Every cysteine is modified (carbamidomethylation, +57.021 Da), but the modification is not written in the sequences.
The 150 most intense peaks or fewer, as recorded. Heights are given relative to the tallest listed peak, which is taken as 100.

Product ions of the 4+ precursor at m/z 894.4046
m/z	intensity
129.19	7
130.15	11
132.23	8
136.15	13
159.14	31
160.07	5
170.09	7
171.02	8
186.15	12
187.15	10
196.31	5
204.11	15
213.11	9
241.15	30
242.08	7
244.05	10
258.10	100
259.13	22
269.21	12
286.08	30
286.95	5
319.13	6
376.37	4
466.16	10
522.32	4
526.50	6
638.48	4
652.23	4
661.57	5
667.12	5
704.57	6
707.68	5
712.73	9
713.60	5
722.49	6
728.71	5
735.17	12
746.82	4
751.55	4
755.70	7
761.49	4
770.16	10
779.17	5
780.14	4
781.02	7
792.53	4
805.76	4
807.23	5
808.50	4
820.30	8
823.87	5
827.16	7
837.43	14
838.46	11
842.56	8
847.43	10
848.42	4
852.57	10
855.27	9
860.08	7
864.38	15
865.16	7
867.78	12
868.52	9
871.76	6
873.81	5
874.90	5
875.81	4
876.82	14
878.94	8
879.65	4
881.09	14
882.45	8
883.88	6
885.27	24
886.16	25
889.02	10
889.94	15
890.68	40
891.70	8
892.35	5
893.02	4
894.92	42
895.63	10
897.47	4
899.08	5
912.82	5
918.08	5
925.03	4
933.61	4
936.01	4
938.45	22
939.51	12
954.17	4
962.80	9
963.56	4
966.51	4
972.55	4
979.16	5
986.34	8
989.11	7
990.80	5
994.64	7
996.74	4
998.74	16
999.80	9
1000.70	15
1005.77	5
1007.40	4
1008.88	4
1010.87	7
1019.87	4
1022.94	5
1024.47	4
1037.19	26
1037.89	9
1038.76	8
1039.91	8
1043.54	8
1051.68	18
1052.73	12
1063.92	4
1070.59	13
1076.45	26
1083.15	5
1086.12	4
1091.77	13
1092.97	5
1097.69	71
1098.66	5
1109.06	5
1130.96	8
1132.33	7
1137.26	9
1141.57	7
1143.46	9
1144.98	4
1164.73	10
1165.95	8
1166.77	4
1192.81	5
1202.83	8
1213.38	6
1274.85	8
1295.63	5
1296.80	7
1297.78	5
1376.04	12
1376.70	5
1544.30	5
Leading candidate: WVYQM[Oxidation]TPHDEWDFDGINEMILTDQKFDGK (fairly confident, 95%)
Modifications: oxidation on M5
Elemental formula: C161H228N38O51S2
Monoisotopic mass: 3573.5857 Da
Mass error: +1.0 ppm
Intensity explained: 29%
Bonds covered: 18 of 28
Fragment annotation: 136.15 is Imm-Y; 159.14 is Imm-W; 186.15 is y2-H2O; 204.11 is y2; 258.10 is a2; 286.08 is b2; 319.13 is y3; 466.16 is y4; 722.49 is y6; 770.16 is y13²⁺; 837.43 is y7; 855.27 is y15²⁺; 876.82 is b13²⁺; 885.27 is y22³⁺; 889.94 is parent-H2O⁴⁺; 938.45 is y8; 939.51 is y8 13C; 962.80 is b15²⁺; 986.34 is y17²⁺; 1043.54 is y18²⁺; 1051.68 is y9; 1052.73 is y9 13C; 1164.73 is y10; 1295.63 is y11; 1376.04 is y23²⁺

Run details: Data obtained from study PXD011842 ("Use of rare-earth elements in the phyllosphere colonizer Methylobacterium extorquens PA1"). This one is from Methylorubrum extorquens PA1. Sample conditions: strain: PA1; material: bacterial cells; setting: in planta (Arabidopsis thaliana phyllosphere). Enzymatic digestion was performed using trypsin. These are HCD spectra acquired on Orbitrap Fusion. Fragment m/z values are accurate only to about 0.5.